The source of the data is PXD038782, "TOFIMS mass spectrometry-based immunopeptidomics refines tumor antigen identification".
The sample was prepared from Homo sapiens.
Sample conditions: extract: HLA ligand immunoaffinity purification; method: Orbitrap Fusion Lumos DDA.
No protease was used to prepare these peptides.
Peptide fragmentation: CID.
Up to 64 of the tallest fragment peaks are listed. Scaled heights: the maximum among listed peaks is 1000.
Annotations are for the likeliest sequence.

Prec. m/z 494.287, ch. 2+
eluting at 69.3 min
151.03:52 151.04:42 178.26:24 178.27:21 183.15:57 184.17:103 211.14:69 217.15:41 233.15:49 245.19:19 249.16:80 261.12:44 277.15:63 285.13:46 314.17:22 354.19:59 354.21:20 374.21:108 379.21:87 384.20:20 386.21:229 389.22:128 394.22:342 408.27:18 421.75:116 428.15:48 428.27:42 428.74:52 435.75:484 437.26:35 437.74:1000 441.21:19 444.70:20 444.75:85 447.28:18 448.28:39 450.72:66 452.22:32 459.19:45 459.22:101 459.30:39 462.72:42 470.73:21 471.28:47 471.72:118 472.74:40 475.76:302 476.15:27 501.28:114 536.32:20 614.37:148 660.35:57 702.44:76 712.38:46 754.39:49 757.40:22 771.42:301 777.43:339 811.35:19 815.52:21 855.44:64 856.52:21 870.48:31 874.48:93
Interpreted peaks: {"a2": 183.15, "b2": 211.14, "y2": 217.15, "internal-YL-CO": 249.16, "internal-PY": 261.12, "internal-YL": 277.15, "internal-FH": 285.13, "y3": 354.21, "b3": 374.21, "internal-FHV": 384.20, "b6^2": 386.21, "y6^2": 389.22, "b7^2": 435.75, "y7^2": 437.74, "y4": 501.28, "y5": 614.37, "internal-PYLFHV": 757.40, "b6": 771.42, "y6": 777.43, "b7": 870.48, "y7": 874.48}
ID: LPYLFHVV [99%]
Chemical formula: C51H74N10O10
Calculated mass: 986.5589 Da
Explained intensity: 57%
Backbone bonds with an ion: 7 of 7
Neutral mass: 986.559 Da